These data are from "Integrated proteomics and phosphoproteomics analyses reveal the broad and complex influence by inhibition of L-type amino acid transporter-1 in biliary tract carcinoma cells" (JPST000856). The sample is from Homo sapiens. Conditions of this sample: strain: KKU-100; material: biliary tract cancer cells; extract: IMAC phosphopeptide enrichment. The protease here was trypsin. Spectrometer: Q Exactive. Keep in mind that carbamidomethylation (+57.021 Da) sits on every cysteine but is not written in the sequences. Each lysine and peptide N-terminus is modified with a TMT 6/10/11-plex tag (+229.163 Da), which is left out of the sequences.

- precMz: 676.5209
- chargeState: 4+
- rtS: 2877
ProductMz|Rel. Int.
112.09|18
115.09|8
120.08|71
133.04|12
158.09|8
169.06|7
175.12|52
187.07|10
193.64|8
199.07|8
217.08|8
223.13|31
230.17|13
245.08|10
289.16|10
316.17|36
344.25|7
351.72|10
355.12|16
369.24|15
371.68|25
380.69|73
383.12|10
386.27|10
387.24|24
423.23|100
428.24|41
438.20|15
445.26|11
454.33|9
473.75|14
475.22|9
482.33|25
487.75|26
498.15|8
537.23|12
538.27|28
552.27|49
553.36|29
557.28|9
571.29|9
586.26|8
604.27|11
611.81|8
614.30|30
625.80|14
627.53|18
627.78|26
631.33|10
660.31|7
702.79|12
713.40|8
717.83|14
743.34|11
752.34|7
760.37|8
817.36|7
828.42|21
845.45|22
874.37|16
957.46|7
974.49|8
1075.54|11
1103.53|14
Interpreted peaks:
ion	m/z
immonium R-NH3	112.09
immonium F	120.08
immonium C(cam)	133.04
y_1-NH3	158.09
internal EG-H2O	169.06
y_1	175.12
internal EG	187.07
b_1++	193.64
internal DE-CO	217.08
y_4++	223.13
intact tag	230.17
internal DE	245.08
y_6++	316.17
y_7-H2O++	371.68
y_7++	380.69
b_1	386.27
b_5++	423.23
y_4-NH3	428.24
y_8++	438.20
y_4	445.26
b_2-NH3	482.33
b_6++	487.75
y_10-H3PO4++	537.23
b_7++	552.27
b_3-NH3	553.36
y_5-NH3	557.28
y_6-NH3	614.30
b_8++	625.80
y_6	631.33
b_9-H3PO4++	660.31
b_4-NH3	713.40
b_10-H3PO4++	717.83
y_7-NH3	743.34
y_7	760.37
b_5-NH3	828.42
b_5	845.45
b_6-NH3	957.46
b_6	974.49
a_7	1075.54
b_7	1103.53
Possible sequences:
- RIACDEEFS(ph)DS(ph)EDEGEGGRR	very strong
Modifications: phosphorylation on S9 and phosphorylation on S11 | Calculated mass: 2702.0520 Da | Error: +0.9 ppm | Share of listed intensity explained: 75% | Backbone bonds with an ion: 10 of 19 | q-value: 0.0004 | Protein's organism: Homo sapiens | Neutral mass: 2702.054 Da | Stretches of unproven order: I2-D5, S9-E12, G15-E16, G17-R19